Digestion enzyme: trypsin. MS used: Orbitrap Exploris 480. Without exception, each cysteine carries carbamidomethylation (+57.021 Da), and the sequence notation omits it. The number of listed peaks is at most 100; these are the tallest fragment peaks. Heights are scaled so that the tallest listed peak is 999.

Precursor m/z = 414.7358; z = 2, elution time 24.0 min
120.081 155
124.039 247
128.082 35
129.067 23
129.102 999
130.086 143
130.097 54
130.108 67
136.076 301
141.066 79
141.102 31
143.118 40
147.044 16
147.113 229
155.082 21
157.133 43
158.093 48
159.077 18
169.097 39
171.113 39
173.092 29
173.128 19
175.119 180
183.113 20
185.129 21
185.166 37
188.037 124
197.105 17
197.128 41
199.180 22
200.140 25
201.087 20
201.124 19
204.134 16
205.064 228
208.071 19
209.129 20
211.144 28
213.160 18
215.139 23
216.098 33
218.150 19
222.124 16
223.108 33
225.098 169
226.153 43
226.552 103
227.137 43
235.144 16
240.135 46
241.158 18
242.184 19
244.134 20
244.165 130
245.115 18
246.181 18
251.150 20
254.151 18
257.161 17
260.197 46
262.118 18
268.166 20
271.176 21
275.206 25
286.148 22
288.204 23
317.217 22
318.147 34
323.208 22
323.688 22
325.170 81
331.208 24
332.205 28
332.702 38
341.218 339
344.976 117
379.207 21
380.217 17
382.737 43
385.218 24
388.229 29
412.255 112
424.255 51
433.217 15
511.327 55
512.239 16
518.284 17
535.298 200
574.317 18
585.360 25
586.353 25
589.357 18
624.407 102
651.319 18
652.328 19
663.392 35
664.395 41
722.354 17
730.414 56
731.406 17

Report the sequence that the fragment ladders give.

At charge 2+, a precursor m/z of 414.7358 gives a neutral mass of 827.457 Da.

y series from the C-terminal end, starting value H2O + H+ (19.018):
y1 147.113: +128.095 = K
y2 244.165: +97.052 = P
y3 341.218: +97.053 = P
y4 412.255: +71.037 = A
y5 511.327: +99.072 = V
y6 624.407: +113.080 = L/I
Intact peptide (MH+) less the final y ion: 204.06 = a gap (could be G + M(+15.99), in either order)

b ladder from the N-terminus, baseline proton = 1.007:
b2 205.064: +204.057 = a gap (could be G + M(+15.99), in either order)
b3 318.147: +113.083 = L/I

Putting the steps together: <204.057>LVAPPK. This is not a full sequence. Read L as L or I.

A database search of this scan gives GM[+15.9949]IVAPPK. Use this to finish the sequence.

The gap of 204.057 is GM[+15.9949], calculated 204.057.
Total: 827.458 Da calculated, 827.457 Da from the precursor.

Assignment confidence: confident
Assignments: 147.113 y1 +K, 244.165 y2 +P, 341.218 y3 +P, 412.255 y4 +A, 511.327 y5 +V, 624.407 y6 +I, 205.064 b2 +GM[+15.9949], 318.147 b3 +I, 129.102 y1-H2O, 130.086 y1-NH3, 226.153 y2-H2O, 227.137 y2-NH3, 323.208 y3-H2O, 141.066 b2-CH4SO, 254.151 b3-CH4SO, 424.255 b5-CH4SO, 382.737 parent-CH4SO^2, 268.166 VAP internal